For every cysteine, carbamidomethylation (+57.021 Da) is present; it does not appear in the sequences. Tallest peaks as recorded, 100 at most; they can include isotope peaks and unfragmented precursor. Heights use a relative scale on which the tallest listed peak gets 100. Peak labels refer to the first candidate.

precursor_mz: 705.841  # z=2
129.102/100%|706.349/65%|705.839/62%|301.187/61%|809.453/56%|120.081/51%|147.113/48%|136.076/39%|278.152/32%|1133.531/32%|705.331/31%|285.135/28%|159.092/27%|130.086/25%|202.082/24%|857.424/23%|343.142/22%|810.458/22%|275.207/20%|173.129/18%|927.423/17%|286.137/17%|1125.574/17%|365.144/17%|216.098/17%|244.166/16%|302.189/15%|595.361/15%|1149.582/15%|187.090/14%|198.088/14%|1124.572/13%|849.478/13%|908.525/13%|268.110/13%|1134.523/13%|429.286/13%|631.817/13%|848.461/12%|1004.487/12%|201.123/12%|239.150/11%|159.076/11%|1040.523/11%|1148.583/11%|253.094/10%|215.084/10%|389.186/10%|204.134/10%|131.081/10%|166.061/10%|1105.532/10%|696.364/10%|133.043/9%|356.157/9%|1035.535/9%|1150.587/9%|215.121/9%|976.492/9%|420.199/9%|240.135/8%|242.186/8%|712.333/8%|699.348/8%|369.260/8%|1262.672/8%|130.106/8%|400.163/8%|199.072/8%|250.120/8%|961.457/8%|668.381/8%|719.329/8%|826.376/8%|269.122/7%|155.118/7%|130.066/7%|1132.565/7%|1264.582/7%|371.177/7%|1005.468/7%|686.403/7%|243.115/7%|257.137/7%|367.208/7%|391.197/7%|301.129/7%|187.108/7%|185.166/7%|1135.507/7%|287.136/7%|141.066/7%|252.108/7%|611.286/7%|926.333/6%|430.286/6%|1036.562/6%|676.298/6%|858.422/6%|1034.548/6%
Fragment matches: no ion series assigned
Best match: unidentified

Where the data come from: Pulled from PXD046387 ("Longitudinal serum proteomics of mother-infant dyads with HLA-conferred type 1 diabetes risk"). Species of origin: Homo sapiens. The sample: material: serum; clinical group: HLA-conferred type 1 diabetes risk; time: time of delivery. Proteins were subjected to digestion with trypsin. Fragmentation: HCD; instrument: Q Exactive HF.